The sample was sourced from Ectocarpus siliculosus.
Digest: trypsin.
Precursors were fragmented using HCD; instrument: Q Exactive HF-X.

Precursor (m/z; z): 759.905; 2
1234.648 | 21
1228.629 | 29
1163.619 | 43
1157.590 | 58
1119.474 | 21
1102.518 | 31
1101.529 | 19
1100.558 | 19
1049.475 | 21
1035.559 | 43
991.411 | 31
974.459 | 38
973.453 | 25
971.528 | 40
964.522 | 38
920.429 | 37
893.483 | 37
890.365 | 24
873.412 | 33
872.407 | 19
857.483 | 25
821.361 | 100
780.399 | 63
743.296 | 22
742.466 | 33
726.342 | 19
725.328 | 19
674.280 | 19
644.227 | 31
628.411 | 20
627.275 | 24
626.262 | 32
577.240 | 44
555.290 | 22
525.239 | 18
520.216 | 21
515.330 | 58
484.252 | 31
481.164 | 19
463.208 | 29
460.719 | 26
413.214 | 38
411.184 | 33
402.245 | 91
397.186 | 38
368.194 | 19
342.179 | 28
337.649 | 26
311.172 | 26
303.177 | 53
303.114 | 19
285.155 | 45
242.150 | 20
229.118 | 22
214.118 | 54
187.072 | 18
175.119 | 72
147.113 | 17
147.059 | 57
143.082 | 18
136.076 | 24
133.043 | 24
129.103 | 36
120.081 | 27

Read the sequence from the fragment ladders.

The neutral mass of the precursor (m/z 759.905, 2+) is 1517.795 Da.

y ions: C-terminus first, starting mass water plus a proton (19.018):
y1 175.119: +156.101 = R
y ion 780.399: +605.280 = a gap that this step does not resolve
y ion 893.483: +113.084 = L/I
y ion 964.522: +71.039 = A
y ion 1035.559: +71.037 = A
y ion 1163.619: +128.060 = perhaps Q, or A + G (order unknown)
y ion 1234.648: +71.029 = A
Whole peptide (MH+) minus the last y ion: 284.15 = perhaps Q + R (order unknown)

b-ion ladder, read starting at the N-terminus, from a single proton (1.007):
b2 143.082: +142.075 = possibly A + A
b3 214.118: +71.036 = A
b4 285.155: +71.037 = A
b ion 413.214: +128.059 = perhaps Q, or A + G (order unknown)
b ion 484.252: +71.038 = A
b ion 555.290: +71.038 = A

The complement of y 1163.619 lies 57.02 from b 413.214: G

These steps get as far as <gap 142.075>AAAGAAAL<gap 605.280>R, leaving the gaps open. Any L could be I.

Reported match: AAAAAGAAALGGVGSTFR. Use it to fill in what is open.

The gap of 142.075 is AA, calculated 142.074.
The gap of 605.280 is GGVGSTF, calculated 605.281.
The peptide's calculated mass is 1517.795 Da.

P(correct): 0.99
Fragment assignments:
120.081,immonium F
143.082,b2
175.119,y1
214.118,b3
242.150,internal-ALG
285.155,b4
413.214,b6
484.252,b7
555.290,b8
780.399,y8
893.483,y9
964.522,y10
1035.559,y11
1163.619,y13
1234.648,y14